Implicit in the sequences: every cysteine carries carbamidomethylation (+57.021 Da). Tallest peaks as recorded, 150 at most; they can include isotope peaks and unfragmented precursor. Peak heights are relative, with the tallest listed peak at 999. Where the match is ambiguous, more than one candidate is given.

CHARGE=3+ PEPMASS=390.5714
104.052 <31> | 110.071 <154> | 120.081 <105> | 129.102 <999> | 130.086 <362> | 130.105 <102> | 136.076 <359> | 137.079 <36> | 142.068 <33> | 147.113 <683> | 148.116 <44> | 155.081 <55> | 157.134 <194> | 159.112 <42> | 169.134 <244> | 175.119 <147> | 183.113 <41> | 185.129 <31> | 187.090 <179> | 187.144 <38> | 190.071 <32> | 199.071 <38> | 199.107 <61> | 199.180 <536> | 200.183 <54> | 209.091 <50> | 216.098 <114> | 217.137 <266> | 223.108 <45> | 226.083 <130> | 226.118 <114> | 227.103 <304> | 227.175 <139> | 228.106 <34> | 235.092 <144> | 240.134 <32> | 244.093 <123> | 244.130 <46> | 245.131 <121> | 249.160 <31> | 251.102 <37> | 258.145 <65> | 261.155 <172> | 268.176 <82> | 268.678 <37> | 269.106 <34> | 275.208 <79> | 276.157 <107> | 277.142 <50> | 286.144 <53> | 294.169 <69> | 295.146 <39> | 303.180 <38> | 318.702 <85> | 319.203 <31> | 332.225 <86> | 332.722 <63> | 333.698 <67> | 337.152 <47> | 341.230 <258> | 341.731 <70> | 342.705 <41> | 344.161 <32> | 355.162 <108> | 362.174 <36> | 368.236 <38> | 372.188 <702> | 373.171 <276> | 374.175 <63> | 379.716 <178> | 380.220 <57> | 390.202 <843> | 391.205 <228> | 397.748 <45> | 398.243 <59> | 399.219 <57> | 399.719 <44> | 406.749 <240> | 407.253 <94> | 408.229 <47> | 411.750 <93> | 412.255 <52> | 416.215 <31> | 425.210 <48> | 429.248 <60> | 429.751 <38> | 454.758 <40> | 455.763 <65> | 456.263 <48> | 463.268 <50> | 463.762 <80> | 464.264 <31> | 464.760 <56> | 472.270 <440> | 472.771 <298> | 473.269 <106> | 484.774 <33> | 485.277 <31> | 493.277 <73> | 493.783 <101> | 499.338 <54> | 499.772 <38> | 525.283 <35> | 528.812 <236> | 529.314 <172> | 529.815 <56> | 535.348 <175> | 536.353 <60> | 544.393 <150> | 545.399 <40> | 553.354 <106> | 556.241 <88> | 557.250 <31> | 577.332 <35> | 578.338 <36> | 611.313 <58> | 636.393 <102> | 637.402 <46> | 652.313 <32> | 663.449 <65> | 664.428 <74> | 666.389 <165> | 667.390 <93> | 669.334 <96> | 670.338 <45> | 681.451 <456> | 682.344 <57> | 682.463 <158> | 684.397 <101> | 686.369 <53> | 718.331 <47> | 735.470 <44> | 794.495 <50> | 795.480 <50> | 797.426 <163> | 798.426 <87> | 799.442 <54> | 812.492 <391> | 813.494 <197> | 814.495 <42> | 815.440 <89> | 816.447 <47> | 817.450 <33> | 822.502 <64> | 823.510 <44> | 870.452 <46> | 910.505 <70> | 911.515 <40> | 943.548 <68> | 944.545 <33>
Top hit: LLMMHRIKK
How sure: 99%
Modified residues: none | Share of listed intensity explained: 39% | Observed mass: 1168.692 Da
Fragment ions: immonium M (104.052) | immonium H (110.071) | y(1)-H2O (129.102) | y(1)-NH3 (130.086) | y(1)-H2O isotope (130.105) | y(1) (147.113) | y(1) isotope (148.116) | a(2) (199.180) | a(2) isotope (200.183) | b(2) (227.175) | y(2) (275.208) | y(5)++ (341.230) | y(5)++ isotope (341.731) | y(6)++ (406.749) | HRI internal (407.253) | MHR internal (425.210) | y(7)++ (472.270) | y(7)++ isotope (472.771) | y(7)++ 2nd isotope (473.269) | y(8)++ (528.812) | y(8)++ isotope (529.314) | y(8)++ 2nd isotope (529.815) | HRIK internal (535.348) | HRIK internal isotope (536.353) | y(4) (544.393) | y(4) isotope (545.399) | y(5)-NH3 (664.428) | y(5) (681.451) | y(6) (812.492) | y(6) isotope (813.494) | y(6) 2nd isotope (814.495)

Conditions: Sample details: run type: standard. Fragmentation: HCD. No biological sample was used; the peptides were synthesised.